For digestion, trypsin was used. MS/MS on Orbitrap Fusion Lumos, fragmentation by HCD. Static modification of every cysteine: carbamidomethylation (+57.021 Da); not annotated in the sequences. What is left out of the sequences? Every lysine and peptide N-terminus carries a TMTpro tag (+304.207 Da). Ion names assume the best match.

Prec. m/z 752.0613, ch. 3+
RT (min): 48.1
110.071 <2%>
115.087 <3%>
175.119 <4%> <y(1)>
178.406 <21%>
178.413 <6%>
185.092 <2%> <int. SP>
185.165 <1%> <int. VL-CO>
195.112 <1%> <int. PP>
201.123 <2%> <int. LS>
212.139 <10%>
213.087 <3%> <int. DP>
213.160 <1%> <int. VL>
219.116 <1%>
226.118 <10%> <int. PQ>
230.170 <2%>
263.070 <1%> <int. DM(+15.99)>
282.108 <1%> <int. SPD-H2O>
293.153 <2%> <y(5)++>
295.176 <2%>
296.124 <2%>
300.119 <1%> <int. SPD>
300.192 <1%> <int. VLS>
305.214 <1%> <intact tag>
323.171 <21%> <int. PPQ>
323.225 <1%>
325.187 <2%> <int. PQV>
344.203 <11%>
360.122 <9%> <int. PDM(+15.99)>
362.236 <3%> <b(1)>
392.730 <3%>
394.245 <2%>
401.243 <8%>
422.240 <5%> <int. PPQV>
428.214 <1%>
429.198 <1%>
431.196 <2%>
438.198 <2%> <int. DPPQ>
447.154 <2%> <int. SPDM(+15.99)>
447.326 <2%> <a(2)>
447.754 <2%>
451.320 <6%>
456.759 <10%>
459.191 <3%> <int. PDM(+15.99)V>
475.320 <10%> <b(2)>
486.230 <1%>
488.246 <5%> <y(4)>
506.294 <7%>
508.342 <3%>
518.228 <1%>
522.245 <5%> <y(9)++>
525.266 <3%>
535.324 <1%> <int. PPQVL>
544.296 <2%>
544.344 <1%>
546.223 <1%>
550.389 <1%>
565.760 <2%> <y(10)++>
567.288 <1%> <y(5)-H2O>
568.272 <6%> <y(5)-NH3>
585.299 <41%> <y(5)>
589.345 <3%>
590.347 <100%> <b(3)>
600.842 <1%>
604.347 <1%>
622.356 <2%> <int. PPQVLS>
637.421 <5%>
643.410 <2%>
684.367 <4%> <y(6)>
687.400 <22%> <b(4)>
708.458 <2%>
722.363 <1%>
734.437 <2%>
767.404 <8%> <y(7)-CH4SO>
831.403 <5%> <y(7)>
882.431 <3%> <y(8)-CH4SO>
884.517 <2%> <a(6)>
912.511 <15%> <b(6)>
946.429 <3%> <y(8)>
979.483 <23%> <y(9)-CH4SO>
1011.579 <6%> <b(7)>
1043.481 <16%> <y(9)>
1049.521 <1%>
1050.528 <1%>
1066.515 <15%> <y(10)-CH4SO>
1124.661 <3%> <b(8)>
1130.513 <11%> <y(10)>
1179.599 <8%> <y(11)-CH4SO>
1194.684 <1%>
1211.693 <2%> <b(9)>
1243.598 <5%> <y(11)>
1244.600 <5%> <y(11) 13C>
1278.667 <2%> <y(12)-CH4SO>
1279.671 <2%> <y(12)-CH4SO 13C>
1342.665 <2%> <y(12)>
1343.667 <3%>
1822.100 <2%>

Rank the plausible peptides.
1. GIDPPQVLSPDM(+15.99)VPPSER, probability 99%

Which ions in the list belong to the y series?
y1, y4, y5, y6, y7, y8, y9, y10, y11 and y12.